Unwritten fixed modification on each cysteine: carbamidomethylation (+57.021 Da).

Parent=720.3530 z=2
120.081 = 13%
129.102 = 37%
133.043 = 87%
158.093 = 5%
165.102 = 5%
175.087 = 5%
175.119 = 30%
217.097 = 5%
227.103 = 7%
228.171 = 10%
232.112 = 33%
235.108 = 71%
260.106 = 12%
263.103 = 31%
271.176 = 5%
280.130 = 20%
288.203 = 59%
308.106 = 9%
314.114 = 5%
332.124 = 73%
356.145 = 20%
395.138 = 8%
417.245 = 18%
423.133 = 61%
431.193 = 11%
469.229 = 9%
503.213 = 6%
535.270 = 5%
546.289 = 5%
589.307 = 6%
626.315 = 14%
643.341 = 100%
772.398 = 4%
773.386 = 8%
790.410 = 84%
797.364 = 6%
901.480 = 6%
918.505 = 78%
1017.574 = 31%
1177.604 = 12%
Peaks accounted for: 120.081: imm F, 133.043: imm C(cam), 158.093: y1-NH3+, 175.119: y1+, 227.103: int(PE), 228.171: int(VK), 232.112: int(CV-CO), 235.108: a2+, 260.106: int(CV), 263.103: b2+, 271.176: y2-NH3+, 288.203: y2+, 308.106: int(FC), 356.145: int(PEE), 395.138: a3+, 417.245: y3+, 423.133: b3+, 469.229: int(PEEI), 503.213: int(FPEE), 535.270: int(FCVK), 546.289: y4+, 589.307: y9++, 626.315: y5-NH3+, 643.341: y5+, 772.398: y6-H2O+, 773.386: y6-NH3+, 790.410: y6+, 797.364: b6+, 901.480: y7-NH3+, 918.505: y7+, 1017.574: y8+, 1177.604: y9+
First choice: DFCVKFPEEIR [almost certain]
Modifications: only the fixed ones; Elemental formula: C65H98N16O19S; Precursor mass error: -0.0 ppm; Explained intensity: 84%; Backbone bonds with an ion: 9 of 10; Neutral mass: 1438.691 Da; Residues whose order the peaks leave open: D1-F2

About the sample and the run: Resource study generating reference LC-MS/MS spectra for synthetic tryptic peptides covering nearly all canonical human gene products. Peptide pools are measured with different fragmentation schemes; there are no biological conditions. Conditions of this sample: run type: standard. Fragmentation was carried out by HCD. No biological sample was used; the peptides were synthesised.